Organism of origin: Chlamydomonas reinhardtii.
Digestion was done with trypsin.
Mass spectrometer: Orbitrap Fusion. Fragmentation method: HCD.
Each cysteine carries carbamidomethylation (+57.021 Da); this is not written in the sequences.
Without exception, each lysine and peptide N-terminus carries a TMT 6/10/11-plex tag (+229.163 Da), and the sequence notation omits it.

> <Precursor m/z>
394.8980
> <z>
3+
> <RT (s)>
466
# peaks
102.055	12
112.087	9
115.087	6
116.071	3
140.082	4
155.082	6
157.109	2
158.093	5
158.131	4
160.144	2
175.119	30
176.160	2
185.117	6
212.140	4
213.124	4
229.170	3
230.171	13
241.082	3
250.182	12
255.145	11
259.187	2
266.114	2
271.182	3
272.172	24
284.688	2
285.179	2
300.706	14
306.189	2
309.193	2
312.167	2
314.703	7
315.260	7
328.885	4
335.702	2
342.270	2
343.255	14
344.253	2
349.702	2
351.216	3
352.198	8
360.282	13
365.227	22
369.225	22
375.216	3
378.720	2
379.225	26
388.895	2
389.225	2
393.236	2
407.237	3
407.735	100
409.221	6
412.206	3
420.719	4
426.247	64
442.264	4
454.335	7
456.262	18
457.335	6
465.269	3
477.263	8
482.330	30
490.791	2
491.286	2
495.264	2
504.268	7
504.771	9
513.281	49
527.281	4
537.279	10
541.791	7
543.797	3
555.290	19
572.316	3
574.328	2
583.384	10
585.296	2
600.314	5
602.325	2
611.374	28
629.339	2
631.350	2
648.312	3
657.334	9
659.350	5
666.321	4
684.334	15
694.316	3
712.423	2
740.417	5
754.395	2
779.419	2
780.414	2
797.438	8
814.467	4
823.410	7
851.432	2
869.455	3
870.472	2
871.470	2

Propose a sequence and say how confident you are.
{"LREEGPPR": "99%"}

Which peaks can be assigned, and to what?
| m/z | ion |
|---|---|
| 102.055 | Imm-E |
| 112.087 | Imm-R-NH3 |
| 155.082 | internal-GP |
| 157.109 | y1-H2O |
| 158.093 | y1-NH3 |
| 175.119 | y1 |
| 185.117 | y3^2+ |
| 230.171 | cleaved tag |
| 250.182 | b2^2+ |
| 255.145 | y2-NH3 |
| 272.172 | y2 |
| 306.189 | b3-NH3^2+ |
| 314.703 | b3^2+ |
| 315.260 | a1 |
| 343.255 | b1 |
| 351.216 | y3-H2O |
| 352.198 | y3-NH3 |
| 369.225 | y3 |
| 379.225 | b4^2+ |
| 388.895 | prec-H2O^3+ |
| 389.225 | prec-NH3^3+ |
| 407.735 | b5^2+ |
| 409.221 | y4-NH3 |
| 412.206 | y7-NH3^2+ |
| 420.719 | y7^2+ |
| 426.247 | y4 |
| 456.262 | b6^2+ |
| 482.330 | b2-NH3 |
| 537.279 | y5-H2O |
| 555.290 | y5 |
| 611.374 | b3-NH3 |
| 666.321 | y6-H2O |
| 684.334 | y6 |
| 740.417 | b4-NH3 |
| 797.438 | b5-NH3 |
| 814.467 | b5 |
| 823.410 | y7-NH3 |

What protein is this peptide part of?
UDP-3-O-acyl-N-acetylglucosamine deacetylase (CHLRE_16g653350v5, A0A2K3CSZ9), residues 221 to 228.

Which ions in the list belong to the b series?
b1, b2, b3, b4, b5 and b6.